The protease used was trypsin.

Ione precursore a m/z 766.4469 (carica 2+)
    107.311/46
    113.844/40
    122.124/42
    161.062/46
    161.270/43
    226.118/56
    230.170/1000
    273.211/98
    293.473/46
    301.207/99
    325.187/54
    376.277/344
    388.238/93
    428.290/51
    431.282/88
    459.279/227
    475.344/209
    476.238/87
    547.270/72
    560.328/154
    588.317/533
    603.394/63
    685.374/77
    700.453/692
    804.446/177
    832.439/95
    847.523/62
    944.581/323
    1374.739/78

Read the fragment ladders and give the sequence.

Neutral precursor mass: 1530.879 Da, from m/z 766.4469 at charge 2+.

Reading the y ions from the C-terminus, with water plus a proton (19.018) as the start:
y1 376.277: +357.259 = K(+229.16)
y2 475.344: +99.067 = V
y3 603.394: +128.050 = Q
y4 700.453: +97.059 = P
y5 847.523: +147.070 = F
y6 944.581: +97.058 = P
Going from the last y ion to the whole peptide (MH+): 587.31 = an unresolved gap

Stepping through the b ions from the N-terminus, beginning from a proton (1.007):
b1 301.207: +300.200 = A with the terminal +229.16
b2 388.238: +87.031 = S
b3 459.279: +71.041 = A
b4 588.317: +129.038 = E
b5 685.374: +97.057 = P
b6 832.439: +147.065 = F

This spectrum was matched to [+229.1629]-ASAEPFPQVK[+229.1629], which has a computed mass of 1530.881 Da.

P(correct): 99%
Annotated peaks:
| m/z | ion |
|---|---|
| 230.170 | cleaved tag |
| 700.453 | y4 |
| 588.317 | b4 |
| 376.277 | y1 |
| 944.581 | y6 |
| 459.279 | b3 |
| 475.344 | y2 |
| 804.446 | a6 |
| 301.207 | b1 |
| 273.211 | a1 |
| 832.439 | b6 |
| 388.238 | b2 |
| 431.282 | a3 |
| 685.374 | b5 |
| 603.394 | y3 |
| 847.523 | y5 |
| 226.118 | internal PQ |
| 325.187 | internal PQV |